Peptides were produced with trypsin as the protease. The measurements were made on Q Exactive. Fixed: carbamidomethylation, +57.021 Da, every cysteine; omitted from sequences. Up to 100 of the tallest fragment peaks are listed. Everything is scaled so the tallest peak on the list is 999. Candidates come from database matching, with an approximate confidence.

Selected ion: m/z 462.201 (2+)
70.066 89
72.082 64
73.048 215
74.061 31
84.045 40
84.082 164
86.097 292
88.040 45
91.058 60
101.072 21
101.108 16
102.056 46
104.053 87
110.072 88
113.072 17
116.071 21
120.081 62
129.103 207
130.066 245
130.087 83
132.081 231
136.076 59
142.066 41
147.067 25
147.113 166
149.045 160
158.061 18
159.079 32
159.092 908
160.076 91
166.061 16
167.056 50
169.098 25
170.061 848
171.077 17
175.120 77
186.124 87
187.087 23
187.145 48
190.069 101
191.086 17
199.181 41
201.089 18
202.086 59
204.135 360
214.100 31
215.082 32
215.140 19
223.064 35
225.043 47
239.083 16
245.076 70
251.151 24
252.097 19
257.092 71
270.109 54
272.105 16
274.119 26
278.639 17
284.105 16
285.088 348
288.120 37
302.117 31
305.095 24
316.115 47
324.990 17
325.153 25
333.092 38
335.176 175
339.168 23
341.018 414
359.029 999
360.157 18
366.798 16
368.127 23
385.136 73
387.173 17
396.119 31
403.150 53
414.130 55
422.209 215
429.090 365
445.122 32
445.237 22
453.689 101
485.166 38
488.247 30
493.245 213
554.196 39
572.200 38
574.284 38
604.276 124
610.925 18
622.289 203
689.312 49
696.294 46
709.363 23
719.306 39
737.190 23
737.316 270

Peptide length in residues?
Residue count: 8.

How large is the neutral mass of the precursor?
922.387 Da, from (m/z − 1.00728) × 2.

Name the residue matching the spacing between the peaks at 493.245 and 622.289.
The peaks are 129.044 apart, matching glutamate (E) with residue mass 129.043.

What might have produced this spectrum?
WDEASMGK, probability 99%

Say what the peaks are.
- y1, 147.113
- y2, 204.135
- y3, 335.176
- y4, 422.209
- y5, 493.245
- y6, 622.289
- y7, 737.316
- b2, 302.117
- y1-H2O, 129.103
- y1-NH3, 130.087
- y2-H2O, 186.124
- y6-H2O, 604.276
- y7-H2O, 719.306
- y7-H2O^2+, 360.157
- b2-H2O, 284.105
- a2, 274.119
- prec-NH3^2+, 453.689
- internal-EAS-H2O, 270.109
- internal-EAS, 288.120
- internal-DEA, 316.115
- internal-DEAS, 403.150
- E-H2O immonium, 84.045
- K-NH3 immonium, 84.082
- D immonium, 88.040
- K immonium, 101.108
- E immonium, 102.056
- M immonium, 104.053
- W immonium, 159.092

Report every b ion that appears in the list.
b2.